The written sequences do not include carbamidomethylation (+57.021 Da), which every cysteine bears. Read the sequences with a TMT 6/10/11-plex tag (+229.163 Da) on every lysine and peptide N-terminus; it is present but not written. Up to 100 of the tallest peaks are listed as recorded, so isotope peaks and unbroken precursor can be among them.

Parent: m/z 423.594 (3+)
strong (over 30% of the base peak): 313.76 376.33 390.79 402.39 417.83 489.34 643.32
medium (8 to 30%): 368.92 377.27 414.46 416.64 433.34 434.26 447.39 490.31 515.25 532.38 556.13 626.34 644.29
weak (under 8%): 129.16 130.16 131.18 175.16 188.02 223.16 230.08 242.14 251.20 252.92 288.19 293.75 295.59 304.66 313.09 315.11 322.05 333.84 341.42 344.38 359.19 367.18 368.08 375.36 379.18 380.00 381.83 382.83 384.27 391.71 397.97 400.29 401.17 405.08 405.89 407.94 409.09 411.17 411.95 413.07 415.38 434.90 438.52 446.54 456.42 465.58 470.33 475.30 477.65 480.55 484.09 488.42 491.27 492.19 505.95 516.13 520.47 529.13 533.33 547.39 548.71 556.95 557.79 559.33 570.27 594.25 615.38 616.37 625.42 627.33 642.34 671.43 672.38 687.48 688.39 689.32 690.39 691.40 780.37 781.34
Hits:
#1 GDLQHLK [0.99]
Modifications: only the fixed ones
Chemical formula: C51[13C]8H99N13[15N]2O15
Theoretical neutral mass: 1267.7654 Da
Protein match: Succinate dehydrogenase [ubiquinone] flavoprotein subunit, mitochondrial (Sdha, Q920L2)
Residues: 536-542
Protein's organism: Rattus norvegicus
Residues whose order the peaks leave open: G1-D2
Fragment annotation: 376.33 (y1), 377.27 (y1 iso1), 390.79 (b5++), 417.83 (precursor-H2O+++), 434.26 (y5++), 447.39 (b6++), 489.34 (y2), 490.31 (y2 iso1), 515.25 (b3), 516.13 (b3 iso1), 626.34 (y3), 627.33 (y3 iso1), 643.32 (b4), 644.29 (b4 iso1), 780.37 (b5), 781.34 (b5 iso1)

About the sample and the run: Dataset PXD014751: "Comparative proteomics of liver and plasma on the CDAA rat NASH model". Source organism: Rattus norvegicus. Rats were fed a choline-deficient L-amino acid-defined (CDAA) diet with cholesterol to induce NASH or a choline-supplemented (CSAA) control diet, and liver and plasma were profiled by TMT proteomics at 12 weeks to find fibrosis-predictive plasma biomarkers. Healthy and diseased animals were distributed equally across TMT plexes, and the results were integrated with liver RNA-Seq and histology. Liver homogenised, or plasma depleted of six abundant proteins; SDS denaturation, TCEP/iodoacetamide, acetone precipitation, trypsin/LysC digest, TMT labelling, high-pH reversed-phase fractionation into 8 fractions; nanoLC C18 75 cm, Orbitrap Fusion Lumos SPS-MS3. Experimental condition: strain: Han Wistar (RjHan:WI); time: 12 weeks on diet; diet: CDAA and CSAA animals mixed in one TMT plex. The sample was digested using trypsin. Instrument: Orbitrap Fusion Lumos, CID. Low-resolution MS/MS; allow 0.5 m/z on fragment masses.